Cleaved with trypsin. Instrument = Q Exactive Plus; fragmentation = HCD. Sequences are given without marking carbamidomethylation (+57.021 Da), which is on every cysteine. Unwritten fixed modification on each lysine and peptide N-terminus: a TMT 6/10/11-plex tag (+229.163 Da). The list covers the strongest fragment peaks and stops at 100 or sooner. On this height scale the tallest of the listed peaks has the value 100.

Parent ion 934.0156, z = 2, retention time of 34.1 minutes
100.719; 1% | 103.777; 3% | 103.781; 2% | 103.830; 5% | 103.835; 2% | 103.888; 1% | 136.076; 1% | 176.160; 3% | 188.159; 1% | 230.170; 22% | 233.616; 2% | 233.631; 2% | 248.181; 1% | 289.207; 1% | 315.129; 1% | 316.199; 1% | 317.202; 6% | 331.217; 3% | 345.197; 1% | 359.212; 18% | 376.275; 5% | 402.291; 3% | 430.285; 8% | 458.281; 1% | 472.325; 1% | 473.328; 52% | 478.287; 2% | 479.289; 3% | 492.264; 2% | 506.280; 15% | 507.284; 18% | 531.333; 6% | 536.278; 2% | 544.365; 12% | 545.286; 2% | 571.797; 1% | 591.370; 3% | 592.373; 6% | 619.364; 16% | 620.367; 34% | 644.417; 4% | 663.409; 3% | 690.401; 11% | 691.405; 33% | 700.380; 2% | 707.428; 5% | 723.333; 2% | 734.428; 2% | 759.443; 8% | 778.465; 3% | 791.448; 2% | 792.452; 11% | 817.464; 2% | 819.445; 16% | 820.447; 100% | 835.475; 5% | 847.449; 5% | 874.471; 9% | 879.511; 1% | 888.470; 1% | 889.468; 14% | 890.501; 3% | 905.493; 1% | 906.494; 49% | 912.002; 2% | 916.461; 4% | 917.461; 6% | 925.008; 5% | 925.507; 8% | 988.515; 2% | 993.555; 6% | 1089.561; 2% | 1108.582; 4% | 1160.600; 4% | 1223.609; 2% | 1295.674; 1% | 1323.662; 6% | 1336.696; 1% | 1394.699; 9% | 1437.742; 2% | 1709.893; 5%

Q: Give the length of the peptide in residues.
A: It contains 13 residues.

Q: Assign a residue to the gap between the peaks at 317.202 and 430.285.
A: The difference is 113.083, which corresponds to leucine or isoleucine (L/I), residue mass 113.084.

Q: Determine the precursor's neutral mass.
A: In daltons, 1866.017, from (m/z − 1.00728) × 2.

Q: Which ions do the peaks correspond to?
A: 136.08 = Y immonium, 230.17 = cleaved tag, 289.21 = a1, 317.20 = b1, 376.28 = y1, 402.29 = a2, 430.29 = b2, 473.33 = y2, 531.33 = b3, 544.37 = y3, 644.42 = b4, 690.40 = y4-NH3, 707.43 = y4, 759.44 = b5, 778.47 = y5, 874.47 = b6, 879.51 = y6, 925.01 = prec-H2O²⁺, 925.51 = prec-NH3²⁺, 988.52 = b7, 993.56 = y7, 1089.56 = b8, 1108.58 = y8, 1160.60 = b9, 1223.61 = y9, 1295.67 = a10, 1323.66 = b10, 1336.70 = y10, 1394.70 = b11, 1437.74 = y11

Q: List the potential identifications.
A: SITLDDNTAYAPK 99%

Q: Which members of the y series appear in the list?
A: y1, y2, y3, y4, y5, y6, y7, y8, y9, y10 and y11.